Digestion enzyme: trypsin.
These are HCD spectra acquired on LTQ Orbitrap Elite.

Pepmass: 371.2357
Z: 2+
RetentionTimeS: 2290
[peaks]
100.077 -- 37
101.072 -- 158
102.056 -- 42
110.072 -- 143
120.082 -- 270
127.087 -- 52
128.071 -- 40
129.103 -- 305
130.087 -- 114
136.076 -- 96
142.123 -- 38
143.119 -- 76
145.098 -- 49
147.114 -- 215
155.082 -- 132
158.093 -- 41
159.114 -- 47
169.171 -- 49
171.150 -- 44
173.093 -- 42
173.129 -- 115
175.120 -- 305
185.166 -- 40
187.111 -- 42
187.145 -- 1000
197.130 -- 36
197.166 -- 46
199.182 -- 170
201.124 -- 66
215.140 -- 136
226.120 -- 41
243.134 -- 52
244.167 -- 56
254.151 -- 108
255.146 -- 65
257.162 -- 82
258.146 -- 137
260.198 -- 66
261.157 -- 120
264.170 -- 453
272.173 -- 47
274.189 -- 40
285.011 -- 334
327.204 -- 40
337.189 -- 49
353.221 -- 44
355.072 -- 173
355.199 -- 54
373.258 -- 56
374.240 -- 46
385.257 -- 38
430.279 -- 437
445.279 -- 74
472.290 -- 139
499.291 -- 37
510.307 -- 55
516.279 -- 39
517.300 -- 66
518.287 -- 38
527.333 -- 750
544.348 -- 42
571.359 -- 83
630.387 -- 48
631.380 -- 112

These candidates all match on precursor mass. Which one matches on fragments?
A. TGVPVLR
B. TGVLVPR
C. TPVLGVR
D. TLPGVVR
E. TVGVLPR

The peptide is TLPGVVR (D). Matched b and y ion counts: 3 for A, 3 for B, 2 for C, 7 for D and 5 for E.

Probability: 0.99
Interpreted peaks: 175.120 is y1 +R, 274.189 is y2 +V, 373.258 is y3 +V, 430.279 is y4 +G, 527.333 is y5 +P, 264.170 is y5(2+), 215.140 is b2 +TL, 158.093 is y1-NH3, 257.162 is y2-NH3, 510.307 is y5-NH3, 197.130 is b2-H2O, 187.145 is a2, 127.087 is PG-CO internal, 155.082 is PG internal, 254.151 is PGV internal, 353.221 is PGVV internal